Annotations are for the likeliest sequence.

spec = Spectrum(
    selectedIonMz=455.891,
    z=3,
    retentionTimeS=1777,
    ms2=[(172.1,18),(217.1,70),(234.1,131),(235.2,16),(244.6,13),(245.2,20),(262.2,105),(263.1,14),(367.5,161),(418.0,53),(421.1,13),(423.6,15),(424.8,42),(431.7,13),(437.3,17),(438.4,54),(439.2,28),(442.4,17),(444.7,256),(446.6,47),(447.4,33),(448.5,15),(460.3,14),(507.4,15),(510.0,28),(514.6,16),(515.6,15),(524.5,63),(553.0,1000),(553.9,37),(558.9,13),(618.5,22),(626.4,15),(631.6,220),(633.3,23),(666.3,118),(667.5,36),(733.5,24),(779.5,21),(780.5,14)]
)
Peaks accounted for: y10²⁺ (553.0); y6²⁺ (367.5); a2 (234.1); b2 (262.2); y9²⁺ (524.5); y11³⁺ (418.0); y7²⁺ (424.8); b4 (447.4); y6 (733.5); b6 (633.3)
Match: NFGQADPEFGRK
Confidence: confident
Formula: C60H88N18O19
Calculated monoisotopic mass: 1364.6473 Da
Intensity explained: 58%
Bonds covered: 6 of 11
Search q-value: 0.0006
Stretches of unproven order: P7-K12

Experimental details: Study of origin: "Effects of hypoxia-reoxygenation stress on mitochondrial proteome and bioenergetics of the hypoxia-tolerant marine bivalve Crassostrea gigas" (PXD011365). This sample is of Magallana gigas origin. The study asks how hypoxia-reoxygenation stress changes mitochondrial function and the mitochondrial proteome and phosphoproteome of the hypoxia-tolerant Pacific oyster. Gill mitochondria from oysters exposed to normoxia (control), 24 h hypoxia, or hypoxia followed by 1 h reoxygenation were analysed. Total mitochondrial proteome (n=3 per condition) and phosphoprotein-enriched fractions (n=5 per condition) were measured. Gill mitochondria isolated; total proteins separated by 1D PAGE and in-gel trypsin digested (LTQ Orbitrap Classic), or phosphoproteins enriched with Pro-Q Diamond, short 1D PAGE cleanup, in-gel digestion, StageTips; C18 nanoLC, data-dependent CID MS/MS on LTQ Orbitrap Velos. Recorded for this sample: material: gill mitochondria. Proteolysis was carried out with trypsin. The peptide ions were fragmented by CID. Fragments were measured at unit resolution, so match them within 0.5 m/z.